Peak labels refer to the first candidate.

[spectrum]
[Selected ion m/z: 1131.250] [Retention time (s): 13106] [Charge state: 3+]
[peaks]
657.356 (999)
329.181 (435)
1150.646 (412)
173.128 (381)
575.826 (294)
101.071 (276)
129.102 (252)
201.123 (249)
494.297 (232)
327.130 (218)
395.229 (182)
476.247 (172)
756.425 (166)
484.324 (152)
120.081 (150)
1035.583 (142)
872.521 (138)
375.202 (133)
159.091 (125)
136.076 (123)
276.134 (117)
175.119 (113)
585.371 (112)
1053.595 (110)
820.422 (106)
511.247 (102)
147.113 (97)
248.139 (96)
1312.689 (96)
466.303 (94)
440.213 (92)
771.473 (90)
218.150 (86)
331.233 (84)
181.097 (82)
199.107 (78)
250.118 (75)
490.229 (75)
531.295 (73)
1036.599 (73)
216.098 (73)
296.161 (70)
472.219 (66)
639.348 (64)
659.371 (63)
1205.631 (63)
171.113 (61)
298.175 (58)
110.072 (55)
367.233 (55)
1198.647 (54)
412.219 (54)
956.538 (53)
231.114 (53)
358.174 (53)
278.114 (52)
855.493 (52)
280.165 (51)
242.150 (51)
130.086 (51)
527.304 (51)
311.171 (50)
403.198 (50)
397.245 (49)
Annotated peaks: Imm-Q (101.071) | Imm-F (120.081) | y1-H2O (129.102) | y1-NH3 (130.086) | Imm-Y (136.076) | y1 (147.113) | Imm-W (159.091) | GI internal (171.113) | a2 (173.128) | PT-H2O internal (181.097) | PT internal (199.107) | b2 (201.123) | y2 (218.150) | IQ internal (242.150) | QF-CO internal (248.139) | NY-CO internal (250.118) | QF internal (276.134) | NY internal (278.114) | PTV-H2O internal (280.165) | PPT internal (296.161) | PTV internal (298.175) | b3-H2O (311.171) | PGGD internal (327.130) | b3 (329.181) | y3 (331.233) | QFV internal (375.202) | PPTV internal (395.229) | PTVV internal (397.245) | PTGF internal (403.198) | PGGDL internal (440.213) | b4 (476.247) | QFVD internal (490.229) | PPTVV internal (494.297) | PGGDLA internal (511.247) | y11²⁺ (527.304) | PTGFK internal (531.295) | y12²⁺ (575.826) | y7-H2O (639.348) | y7 (657.356) | y8 (756.425) | y9 (855.493) | y10 (956.538) | y11-H2O (1035.583) | y11 (1053.595) | y12 (1150.646)
Rank 1: SIQFVDWC(cam)PTGFKVGINYQPPTVVPGGDLAK as its M+1 isotope [0.85]
Modified residues: carbamidomethylation on C8 | Cleavages seen: 12 of 30 | Residues whose order the peaks leave open: S1-I2, V5-Q19, P25-D28

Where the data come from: Sampled organism(s): Homo sapiens. Sample conditions: material: peripheral blood mononuclear cells; treatment: inflammatory stimulation plus dexamethasone; extract: nuclear proteins; method: Q Exactive LC-MS/MS. Proteolytic enzyme: trypsin. The method of fragmentation was HCD.